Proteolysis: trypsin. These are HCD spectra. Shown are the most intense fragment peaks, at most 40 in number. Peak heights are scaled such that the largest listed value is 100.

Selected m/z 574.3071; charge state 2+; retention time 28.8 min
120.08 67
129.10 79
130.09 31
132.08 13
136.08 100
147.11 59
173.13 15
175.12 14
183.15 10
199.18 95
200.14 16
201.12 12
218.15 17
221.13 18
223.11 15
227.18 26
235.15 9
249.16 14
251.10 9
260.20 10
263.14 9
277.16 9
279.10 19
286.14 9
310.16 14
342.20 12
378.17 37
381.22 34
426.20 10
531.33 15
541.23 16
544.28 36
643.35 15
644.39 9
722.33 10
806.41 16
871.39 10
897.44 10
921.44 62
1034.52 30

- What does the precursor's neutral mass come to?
  The calculation (m/z − 1.00728) × 2 returns 1146.600 Da.

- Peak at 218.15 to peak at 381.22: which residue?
  gap=163.07; residue=tyrosine (Y); residue mass=163.06

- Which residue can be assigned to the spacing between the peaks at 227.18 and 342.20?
  A gap of 115.02 fits aspartate (D), residue mass 115.03.

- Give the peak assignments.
  147.11,y1 +K
218.15,y2 +A
381.22,y3 +Y
544.28,y4 +Y
643.35,y5 +V
806.41,y6 +Y
921.44,y7 +D
1034.52,y8 +L
227.18,b2 +IL
342.20,b3 +D
129.10,y1-H2O
130.09,y1-NH3
200.14,y2-H2O
201.12,y2-NH3
199.18,a2
235.15,int. YV-CO
251.10,int. DY-CO
263.14,int. YV
279.10,int. DY
378.17,int. DYV
426.20,int. YVY
541.23,int. DYVY
136.08,imm(Y)

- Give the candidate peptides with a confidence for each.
  ILDYVYYAK (confidence 99%)

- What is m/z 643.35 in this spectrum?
  m/z: 643.35 | Ion: y5 | Description: the last 5 residues (VYYAK), charge 1+

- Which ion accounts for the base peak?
  The signal at m/z 136.08 corresponds to imm(Y), namely the immonium ion of tyrosine.